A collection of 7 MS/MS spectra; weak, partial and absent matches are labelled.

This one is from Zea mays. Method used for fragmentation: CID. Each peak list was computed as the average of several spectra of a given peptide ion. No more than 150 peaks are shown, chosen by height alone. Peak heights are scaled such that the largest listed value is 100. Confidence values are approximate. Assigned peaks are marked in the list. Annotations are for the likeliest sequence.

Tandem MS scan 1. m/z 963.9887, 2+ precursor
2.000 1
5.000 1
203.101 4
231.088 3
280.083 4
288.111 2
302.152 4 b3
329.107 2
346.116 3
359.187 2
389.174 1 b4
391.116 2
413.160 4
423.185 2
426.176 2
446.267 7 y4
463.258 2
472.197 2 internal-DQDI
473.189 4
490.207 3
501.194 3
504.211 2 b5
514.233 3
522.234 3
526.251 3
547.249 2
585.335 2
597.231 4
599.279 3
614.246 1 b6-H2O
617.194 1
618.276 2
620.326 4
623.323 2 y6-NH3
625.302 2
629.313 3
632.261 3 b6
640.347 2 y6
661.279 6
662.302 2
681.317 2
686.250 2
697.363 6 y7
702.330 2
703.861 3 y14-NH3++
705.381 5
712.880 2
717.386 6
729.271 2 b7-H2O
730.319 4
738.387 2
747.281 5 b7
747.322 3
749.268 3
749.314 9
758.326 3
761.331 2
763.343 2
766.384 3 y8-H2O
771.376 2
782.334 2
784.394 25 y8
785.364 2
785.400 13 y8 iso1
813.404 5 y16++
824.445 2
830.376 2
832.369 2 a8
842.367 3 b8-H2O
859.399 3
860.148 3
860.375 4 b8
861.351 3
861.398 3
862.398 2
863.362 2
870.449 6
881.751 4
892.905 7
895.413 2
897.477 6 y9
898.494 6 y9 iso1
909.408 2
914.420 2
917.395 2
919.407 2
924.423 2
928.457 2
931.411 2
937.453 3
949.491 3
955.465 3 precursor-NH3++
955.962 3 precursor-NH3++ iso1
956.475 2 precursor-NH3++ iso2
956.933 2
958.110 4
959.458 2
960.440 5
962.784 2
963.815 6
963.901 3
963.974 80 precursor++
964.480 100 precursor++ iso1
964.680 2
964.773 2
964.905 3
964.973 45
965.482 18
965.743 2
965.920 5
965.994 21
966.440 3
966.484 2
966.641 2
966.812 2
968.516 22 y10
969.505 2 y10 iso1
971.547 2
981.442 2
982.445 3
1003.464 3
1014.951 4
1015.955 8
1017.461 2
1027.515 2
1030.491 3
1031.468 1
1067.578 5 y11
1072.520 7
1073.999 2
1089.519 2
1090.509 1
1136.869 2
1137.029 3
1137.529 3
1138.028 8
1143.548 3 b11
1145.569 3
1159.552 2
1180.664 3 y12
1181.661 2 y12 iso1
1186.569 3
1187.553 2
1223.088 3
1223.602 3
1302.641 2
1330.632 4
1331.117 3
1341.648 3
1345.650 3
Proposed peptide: MGLSDQDIVALSGGHTLGR
How sure: firm
Matched intensity: 44%
Cleavages seen: 12 of 18

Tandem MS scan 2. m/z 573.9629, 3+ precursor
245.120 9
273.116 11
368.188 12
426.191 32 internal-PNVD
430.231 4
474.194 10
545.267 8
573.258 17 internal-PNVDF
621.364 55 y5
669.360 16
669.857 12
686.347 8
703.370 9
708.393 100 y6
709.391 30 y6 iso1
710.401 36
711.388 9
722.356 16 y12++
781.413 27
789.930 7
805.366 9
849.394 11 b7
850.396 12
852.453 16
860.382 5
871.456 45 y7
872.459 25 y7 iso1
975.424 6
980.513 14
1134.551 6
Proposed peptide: LYPNVDFYSGLIYR
How sure: good
Matched intensity: 58%
Cleavages seen: 4 of 13

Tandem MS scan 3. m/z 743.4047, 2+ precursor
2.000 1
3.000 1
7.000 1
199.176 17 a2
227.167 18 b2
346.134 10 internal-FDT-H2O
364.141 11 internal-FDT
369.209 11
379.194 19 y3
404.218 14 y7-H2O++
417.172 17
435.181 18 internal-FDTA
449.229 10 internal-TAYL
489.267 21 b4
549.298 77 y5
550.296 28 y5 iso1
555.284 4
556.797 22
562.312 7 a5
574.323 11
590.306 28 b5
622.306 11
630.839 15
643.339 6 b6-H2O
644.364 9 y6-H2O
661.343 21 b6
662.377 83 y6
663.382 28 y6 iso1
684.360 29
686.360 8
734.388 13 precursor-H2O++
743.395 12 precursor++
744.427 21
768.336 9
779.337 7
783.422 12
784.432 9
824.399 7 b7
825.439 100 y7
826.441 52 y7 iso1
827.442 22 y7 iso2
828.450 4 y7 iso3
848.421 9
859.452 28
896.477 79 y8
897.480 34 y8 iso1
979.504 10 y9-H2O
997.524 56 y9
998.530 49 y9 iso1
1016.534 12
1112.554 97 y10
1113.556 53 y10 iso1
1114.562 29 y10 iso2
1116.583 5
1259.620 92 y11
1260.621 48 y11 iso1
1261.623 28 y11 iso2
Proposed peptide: LLFDTAYLGLTMK
How sure: firm
Matched intensity: 83%
Cleavages seen: 8 of 12

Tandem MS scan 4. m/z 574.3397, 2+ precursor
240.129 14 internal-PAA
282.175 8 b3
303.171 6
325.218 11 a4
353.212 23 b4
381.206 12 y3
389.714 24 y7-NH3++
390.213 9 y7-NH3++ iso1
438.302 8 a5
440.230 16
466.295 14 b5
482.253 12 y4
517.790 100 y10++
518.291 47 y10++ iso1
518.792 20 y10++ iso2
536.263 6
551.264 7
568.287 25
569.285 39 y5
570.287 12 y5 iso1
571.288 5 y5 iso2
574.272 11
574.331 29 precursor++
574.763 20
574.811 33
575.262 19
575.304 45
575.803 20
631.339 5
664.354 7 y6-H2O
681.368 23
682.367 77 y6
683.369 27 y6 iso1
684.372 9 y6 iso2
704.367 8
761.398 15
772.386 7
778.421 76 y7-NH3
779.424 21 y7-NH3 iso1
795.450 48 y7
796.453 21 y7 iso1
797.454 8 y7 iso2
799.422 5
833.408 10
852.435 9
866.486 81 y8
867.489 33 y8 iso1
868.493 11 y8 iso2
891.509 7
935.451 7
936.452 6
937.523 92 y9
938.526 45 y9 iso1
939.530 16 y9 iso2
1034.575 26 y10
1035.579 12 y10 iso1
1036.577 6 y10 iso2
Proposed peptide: LPAAILSTYAK
How sure: firm
Matched intensity: 76%
Cleavages seen: 8 of 10

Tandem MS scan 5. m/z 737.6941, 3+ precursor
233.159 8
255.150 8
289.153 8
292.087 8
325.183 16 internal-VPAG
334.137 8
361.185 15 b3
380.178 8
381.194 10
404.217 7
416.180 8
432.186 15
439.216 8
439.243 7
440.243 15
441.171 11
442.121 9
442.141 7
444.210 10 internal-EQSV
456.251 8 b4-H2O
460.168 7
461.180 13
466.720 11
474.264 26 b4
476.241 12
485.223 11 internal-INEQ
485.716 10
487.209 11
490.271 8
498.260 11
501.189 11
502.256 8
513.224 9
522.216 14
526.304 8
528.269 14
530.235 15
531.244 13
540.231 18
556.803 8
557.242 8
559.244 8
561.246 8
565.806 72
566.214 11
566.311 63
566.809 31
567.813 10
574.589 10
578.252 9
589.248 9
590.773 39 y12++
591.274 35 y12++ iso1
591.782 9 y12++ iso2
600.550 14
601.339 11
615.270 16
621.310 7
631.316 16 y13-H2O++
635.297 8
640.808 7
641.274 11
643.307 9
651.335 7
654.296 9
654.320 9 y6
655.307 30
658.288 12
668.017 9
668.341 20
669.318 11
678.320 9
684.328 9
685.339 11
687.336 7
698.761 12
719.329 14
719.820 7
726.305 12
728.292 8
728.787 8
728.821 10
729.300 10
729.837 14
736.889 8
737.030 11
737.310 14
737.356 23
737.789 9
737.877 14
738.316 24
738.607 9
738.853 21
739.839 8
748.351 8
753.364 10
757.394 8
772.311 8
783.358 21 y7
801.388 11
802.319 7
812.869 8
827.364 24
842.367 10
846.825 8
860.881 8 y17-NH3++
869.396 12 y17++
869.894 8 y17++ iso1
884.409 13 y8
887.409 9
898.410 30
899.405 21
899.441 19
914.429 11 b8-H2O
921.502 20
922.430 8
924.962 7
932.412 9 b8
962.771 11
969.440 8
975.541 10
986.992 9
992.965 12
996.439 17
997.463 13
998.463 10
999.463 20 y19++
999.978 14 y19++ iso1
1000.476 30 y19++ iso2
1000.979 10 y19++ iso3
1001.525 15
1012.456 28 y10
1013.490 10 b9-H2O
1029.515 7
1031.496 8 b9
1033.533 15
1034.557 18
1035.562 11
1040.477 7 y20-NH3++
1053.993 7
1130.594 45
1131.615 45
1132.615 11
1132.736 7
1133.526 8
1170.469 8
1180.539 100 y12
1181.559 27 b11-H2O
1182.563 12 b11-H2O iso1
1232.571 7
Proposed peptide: NVFINEQSVPAGATESEPGHK
How sure: good
Matched intensity: 26%
Cleavages seen: 9 of 20

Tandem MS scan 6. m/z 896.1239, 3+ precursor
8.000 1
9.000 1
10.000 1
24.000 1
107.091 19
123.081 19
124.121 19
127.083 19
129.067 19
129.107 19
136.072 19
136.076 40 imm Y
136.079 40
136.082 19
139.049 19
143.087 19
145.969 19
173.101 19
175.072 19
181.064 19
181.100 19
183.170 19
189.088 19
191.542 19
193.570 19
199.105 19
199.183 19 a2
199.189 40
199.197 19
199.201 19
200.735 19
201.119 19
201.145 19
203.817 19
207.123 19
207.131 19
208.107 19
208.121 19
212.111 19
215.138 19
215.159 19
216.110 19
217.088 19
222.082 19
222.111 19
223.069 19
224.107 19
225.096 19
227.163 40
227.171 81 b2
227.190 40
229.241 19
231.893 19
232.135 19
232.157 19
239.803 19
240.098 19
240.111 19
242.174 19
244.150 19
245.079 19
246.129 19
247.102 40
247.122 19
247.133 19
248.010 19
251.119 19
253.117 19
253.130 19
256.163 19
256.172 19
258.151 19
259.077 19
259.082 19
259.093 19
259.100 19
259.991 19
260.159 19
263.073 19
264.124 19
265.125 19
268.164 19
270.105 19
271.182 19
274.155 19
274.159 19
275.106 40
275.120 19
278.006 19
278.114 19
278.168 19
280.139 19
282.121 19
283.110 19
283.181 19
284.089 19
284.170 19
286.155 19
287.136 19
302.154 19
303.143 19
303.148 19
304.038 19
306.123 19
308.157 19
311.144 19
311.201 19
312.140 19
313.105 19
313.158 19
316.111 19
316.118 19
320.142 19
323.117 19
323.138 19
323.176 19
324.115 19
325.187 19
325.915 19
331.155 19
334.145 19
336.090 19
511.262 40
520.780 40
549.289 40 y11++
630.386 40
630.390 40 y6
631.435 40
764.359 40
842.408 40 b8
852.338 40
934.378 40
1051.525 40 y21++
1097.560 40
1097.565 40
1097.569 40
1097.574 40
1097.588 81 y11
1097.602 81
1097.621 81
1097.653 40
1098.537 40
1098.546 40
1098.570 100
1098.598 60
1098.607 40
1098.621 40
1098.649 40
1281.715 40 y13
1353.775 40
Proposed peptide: LLEQTAGEEAEYAALPTGPDVAANKK
How sure: tentative

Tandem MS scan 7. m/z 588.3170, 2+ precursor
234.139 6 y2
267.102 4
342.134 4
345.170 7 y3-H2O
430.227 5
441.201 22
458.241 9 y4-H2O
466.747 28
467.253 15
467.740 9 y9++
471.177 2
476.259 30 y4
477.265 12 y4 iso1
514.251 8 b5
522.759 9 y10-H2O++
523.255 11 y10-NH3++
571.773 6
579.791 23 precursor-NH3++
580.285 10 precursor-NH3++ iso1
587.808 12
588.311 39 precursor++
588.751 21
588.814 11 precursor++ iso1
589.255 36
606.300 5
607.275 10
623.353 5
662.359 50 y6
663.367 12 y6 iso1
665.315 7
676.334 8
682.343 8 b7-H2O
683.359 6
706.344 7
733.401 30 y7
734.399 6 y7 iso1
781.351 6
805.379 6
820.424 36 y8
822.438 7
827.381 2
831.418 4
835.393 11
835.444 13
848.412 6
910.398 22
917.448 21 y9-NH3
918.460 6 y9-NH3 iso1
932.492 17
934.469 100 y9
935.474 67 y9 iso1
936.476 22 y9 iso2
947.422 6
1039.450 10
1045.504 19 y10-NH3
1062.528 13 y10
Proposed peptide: LQNSASVLESK
How sure: firm
Matched intensity: 65%
Cleavages seen: 7 of 10